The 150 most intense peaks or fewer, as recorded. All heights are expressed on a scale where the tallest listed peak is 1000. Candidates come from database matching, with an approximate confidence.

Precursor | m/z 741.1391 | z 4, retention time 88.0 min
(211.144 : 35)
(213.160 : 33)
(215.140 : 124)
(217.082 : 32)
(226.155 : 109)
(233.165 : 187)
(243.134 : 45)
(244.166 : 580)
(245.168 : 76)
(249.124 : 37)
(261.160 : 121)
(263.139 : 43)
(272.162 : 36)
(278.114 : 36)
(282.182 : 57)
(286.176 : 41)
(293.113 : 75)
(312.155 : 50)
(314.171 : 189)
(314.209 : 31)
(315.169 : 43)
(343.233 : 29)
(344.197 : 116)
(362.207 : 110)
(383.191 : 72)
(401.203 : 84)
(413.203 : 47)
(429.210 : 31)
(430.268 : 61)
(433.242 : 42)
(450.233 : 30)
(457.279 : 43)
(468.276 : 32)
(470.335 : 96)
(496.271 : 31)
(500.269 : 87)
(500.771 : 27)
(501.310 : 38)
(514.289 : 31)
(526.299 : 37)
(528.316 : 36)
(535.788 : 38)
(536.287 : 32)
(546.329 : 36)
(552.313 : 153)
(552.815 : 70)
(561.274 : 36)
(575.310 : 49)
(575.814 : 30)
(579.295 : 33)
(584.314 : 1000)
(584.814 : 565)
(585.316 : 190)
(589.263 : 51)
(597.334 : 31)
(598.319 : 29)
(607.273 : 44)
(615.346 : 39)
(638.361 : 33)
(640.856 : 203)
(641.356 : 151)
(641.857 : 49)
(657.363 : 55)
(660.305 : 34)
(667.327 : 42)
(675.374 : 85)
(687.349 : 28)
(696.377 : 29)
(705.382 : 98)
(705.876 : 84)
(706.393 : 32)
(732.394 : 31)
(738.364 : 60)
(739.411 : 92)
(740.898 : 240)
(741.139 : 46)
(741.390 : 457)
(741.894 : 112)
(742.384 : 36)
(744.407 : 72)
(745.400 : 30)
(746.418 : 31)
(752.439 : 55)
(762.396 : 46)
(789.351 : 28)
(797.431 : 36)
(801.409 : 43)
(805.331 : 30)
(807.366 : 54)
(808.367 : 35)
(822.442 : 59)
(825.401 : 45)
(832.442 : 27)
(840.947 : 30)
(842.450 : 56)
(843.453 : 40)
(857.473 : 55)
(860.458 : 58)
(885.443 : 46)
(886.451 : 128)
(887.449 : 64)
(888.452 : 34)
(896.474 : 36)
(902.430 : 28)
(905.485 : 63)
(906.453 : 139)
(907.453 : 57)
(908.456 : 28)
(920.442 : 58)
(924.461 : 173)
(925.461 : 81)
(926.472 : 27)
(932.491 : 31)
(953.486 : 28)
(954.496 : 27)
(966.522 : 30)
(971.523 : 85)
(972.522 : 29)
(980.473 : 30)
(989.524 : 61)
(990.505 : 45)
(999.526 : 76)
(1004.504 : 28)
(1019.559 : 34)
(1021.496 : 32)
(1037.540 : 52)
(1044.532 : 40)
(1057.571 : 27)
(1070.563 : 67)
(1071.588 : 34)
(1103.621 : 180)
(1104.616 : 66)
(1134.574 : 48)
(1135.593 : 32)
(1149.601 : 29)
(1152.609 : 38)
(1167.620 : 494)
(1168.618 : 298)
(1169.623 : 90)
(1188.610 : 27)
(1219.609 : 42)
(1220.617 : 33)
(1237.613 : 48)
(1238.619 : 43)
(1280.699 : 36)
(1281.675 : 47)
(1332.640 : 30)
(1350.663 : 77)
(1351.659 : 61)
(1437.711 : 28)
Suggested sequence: LFTLAESLGGYESLAELPAIM(ox)THASVPK [99%]
Mass error: +2.3 ppm
Matched intensity: 68%
Bonds covered: 22 of 27
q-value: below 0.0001
Measured neutral mass: 2960.527 Da
Fragment assignments: y11²⁺ 584.314, y2 244.166, y11²⁺ 13C 584.814, y11 1167.620, y11 13C 1168.618, y12²⁺ 640.856, y11²⁺ 13C2 585.316, int(LAE) 314.171, a2 233.165, y11-CH4SO 1103.621, y11-CH4SO²⁺ 552.313, y12²⁺ 13C 641.356, y8 886.451, int(TL) 215.140, b2 261.160, b3-H2O 344.197, b3 362.207, y2-H2O 226.155, y13²⁺ 705.382, y7 739.411, y11 13C2 1169.623, y9²⁺ 500.269, b6 675.374, b10-H2O 971.523, int(LAES) 401.203, b13-H2O 1350.663, y9 999.526, y2 13C 245.168, int(YE) 293.113, b7-H2O 744.407, y11-CH4SO²⁺ 13C 552.815, y10 1070.563, y11-CH4SO 13C 1104.616, y8 13C 887.449, y17²⁺ 905.485, b10 989.524, y4 430.268, b13-H2O 13C 1351.659, y8-CH4SO 822.442, int(LPA) 282.182, b6-H2O 657.363, b8-H2O 857.473, y12²⁺ 13C2 641.857, y11-H2O²⁺ 575.310, b11-H2O 1134.574, precursor⁴⁺ 741.139, b7 762.396, int(EL) 243.134, b4-H2O 457.279, int(SLGG) 315.169, int(PAIM(ox)TH) 667.327, int(FTLA) 433.242, int(TLA) 286.176, b11 1152.609, y10²⁺ 535.788, y5 501.310, int(FT) 249.124, y15²⁺ 797.431, int(GGY) 278.114, b5 546.329, y17-H2O²⁺ 896.474, int(SLA) 272.162, b5-H2O 528.316, y12 1280.699, int(LP) 211.144, y8 13C2 888.452, y6 638.361, y22-NH3²⁺ 1135.593, y10²⁺ 13C 536.287, int(ES) 217.082, b9 932.491, y14-NH3²⁺ 732.394, y16²⁺ 840.947, y11-H2O²⁺ 13C 575.814, y3 343.233, b10-H2O 13C 972.522, y11-H2O 1149.601, y13-H2O²⁺ 696.377, y9²⁺ 13C 500.771, y16-NH3²⁺ 832.442

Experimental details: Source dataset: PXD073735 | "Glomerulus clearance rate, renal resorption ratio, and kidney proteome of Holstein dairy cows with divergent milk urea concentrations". The sample under study is from Bos taurus. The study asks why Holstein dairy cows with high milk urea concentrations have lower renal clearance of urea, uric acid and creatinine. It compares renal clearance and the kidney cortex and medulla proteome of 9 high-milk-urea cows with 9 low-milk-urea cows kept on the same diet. Recorded for this sample: strain: German Holstein; material: kidney cortex and medulla; medium: total mixed ration, 15% crude protein. Digest: trypsin. The instrument in this experiment was Q Exactive HF.